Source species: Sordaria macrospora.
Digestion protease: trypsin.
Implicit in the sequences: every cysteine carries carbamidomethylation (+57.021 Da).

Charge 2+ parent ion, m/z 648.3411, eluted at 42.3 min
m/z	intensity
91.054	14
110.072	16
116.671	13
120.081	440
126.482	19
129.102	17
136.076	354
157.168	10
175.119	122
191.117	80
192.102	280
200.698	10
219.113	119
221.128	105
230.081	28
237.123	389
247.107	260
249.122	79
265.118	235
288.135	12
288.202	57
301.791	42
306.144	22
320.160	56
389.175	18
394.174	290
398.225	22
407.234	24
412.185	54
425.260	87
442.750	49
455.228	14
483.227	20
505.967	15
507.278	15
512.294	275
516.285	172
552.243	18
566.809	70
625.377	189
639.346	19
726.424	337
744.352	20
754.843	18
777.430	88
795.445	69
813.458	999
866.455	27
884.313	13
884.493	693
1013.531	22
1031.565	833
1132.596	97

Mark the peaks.
y7 813.458; y9 1031.565; y8 884.493; imm. F 120.081; a2 237.123; imm. Y 136.076; y6 726.424; b3-H2O 394.174; y4 512.294; b2-H2O 247.107; b2 265.118; y5 625.377; y9^2+ 516.285; y1 175.119; internal FA 219.113; internal TF-CO 221.128; y3 425.260; internal FA-CO 191.117; internal TF 249.122; y10^2+ 566.809; y7-H2O 795.445; y2 288.202; internal TFA 320.160; b3 412.185; y8^2+ 442.750; y7^2+ 407.234; internal FAS 306.144; y7-H2O^2+ 398.225; b4 483.227; b5-H2O 552.243; imm. H 110.072; y9-H2O^2+ 507.278; a4 455.228; internal FAS-H2O 288.135

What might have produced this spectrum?
1. YTFASTLSHLR | 0.99

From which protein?
DNA-directed RNA polymerase subunit beta (SMACR_08679, A0A8S8ZMF5), residues 539 to 549; the same sequence is also encoded elsewhere (other genes: 2).

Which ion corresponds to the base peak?
Ion: y7. m/z: 813.458. Corresponds to the last 7 residues (STLSHLR), charge 1+.